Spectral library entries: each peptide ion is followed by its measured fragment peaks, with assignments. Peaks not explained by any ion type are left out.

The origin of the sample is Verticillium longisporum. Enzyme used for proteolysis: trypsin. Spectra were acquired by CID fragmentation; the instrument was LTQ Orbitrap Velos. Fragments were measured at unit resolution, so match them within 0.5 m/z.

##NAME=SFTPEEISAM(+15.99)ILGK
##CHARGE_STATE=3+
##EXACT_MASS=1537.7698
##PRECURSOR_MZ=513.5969
m/e | intensity | assignment
---: | ---: | ---:
204.10 | 42 | y(2)
235.23 | 4 | b(2)
336.00 | 14 | b(3)
368.28 | 23 | y(7)++
424.88 | 11 | y(8)++
430.04 | 11 | y(4)
437.47 | 16 | b(8)-H2O++
446.14 | 19 | b(8)++
472.77 | 25 | b(9)-H2O++
481.80 | 10 | b(9)++
555.35 | 6 | b(10)++
577.40 | 17 | y(5)
602.50 | 15 | y(11)++
611.80 | 13 | b(11)++
648.51 | 24 | y(6)
653.02 | 89 | y(12)++
659.30 | 90 | b(12)-H2O++
668.33 | 100 | b(12)++
673.25 | 4 | b(6)-H2O
687.86 | 10 | b(13)-H2O++
691.30 | 23 | b(6)
696.92 | 10 | b(13)++
735.47 | 54 | y(7)
786.28 | 11 | b(7)-H2O
804.18 | 15 | b(7)
1222.51 | 28 | b(11)
//
Conf.: high